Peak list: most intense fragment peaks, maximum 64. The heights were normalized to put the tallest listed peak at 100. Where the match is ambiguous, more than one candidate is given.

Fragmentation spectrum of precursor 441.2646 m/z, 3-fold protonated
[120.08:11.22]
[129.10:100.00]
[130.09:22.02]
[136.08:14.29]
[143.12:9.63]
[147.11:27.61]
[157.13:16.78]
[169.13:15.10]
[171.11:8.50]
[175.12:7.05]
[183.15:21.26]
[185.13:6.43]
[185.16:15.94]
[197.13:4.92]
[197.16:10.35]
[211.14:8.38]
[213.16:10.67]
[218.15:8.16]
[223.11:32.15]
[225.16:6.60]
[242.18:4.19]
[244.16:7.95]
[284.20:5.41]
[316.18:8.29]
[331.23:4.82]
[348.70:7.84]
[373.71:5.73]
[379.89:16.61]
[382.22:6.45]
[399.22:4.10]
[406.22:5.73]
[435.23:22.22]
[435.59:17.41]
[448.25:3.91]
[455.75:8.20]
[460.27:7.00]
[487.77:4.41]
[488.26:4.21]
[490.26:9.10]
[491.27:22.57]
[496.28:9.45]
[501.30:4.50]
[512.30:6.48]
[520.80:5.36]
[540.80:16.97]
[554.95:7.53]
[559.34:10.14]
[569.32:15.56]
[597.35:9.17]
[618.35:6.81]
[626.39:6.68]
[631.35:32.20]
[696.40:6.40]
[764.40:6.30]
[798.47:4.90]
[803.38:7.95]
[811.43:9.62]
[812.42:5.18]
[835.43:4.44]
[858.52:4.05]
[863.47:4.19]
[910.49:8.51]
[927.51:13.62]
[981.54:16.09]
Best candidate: KLVAVDHVELAK (confident)
Modifications: none | Elemental formula: C60H104N16O17 | Calculated monoisotopic mass: 1320.7765 Da | Precursor error: -3.4 ppm | Matched intensity: 47% | Cleavages seen: 11 of 11 | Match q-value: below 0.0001 | Source protein: Conserved Edge Expressed protein (cee-1, Q19824) | Location: 153-164 | Precursor neutral mass: 1320.772 Da
Fragment matches: 129.10 is y1-H2O | 130.09 is y1-NH3 | 147.11 is y1 | 218.15 is y2 | 225.16 is b2-NH3 | 242.18 is b2 | 284.20 is LVA internal | 331.23 is y3 | 348.70 is y6^2 | 373.71 is b7-NH3^2 | 382.22 is b7^2 | 406.22 is y7^2 | 435.59 is precursor-NH3^3 | 455.75 is y8^2 | 460.27 is y4 | 487.77 is b9-NH3^2 | 491.27 is y9^2 | 496.28 is b9^2 | 540.80 is y10^2 | 559.34 is y5 | 597.35 is y11^2 | 626.39 is b6 | 696.40 is y6 | 811.43 is y7 | 910.49 is y8 | 981.54 is y9

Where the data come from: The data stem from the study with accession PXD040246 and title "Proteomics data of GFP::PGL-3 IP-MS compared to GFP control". The sample material stems from Caenorhabditis elegans. Conditions of this sample: material: embryos; treatment: heat stress (26 °C); extract: GFP-Trap immunoprecipitation. The peptides come from proteins digested with trypsin. These are HCD spectra acquired on Orbitrap Exploris 480.